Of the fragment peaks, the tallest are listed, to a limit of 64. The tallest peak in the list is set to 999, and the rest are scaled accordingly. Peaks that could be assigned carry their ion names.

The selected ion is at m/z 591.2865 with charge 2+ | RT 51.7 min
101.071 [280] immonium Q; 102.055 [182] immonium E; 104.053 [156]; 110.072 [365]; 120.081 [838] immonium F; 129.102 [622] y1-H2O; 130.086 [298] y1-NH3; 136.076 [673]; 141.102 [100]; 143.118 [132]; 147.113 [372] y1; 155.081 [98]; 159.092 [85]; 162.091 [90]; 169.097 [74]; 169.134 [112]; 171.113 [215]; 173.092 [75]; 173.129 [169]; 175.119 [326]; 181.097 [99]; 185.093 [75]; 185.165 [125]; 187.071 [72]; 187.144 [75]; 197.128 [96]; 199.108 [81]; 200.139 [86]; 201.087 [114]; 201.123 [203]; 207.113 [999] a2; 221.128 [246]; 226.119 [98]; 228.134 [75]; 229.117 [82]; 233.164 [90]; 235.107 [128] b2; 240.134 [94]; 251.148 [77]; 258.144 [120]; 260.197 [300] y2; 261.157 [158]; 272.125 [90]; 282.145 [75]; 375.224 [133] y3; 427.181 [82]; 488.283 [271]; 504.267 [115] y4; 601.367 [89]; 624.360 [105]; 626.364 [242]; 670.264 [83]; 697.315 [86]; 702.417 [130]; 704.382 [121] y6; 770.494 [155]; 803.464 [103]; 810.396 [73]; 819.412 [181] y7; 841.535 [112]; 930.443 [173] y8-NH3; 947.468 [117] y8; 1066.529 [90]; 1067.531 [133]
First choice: SFQDSLEDIK - very strong, 99%
PTMs: none
Monoisotopic mass: 1180.5612 Da
Precursor error: -2.3 ppm
Cleavages seen: 7 of 9
Observed mass: 1180.558 Da

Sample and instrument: This sample is of Homo sapiens origin. Protease: trypsin. Mass spectrometer Q Exactive, fragmentation HCD.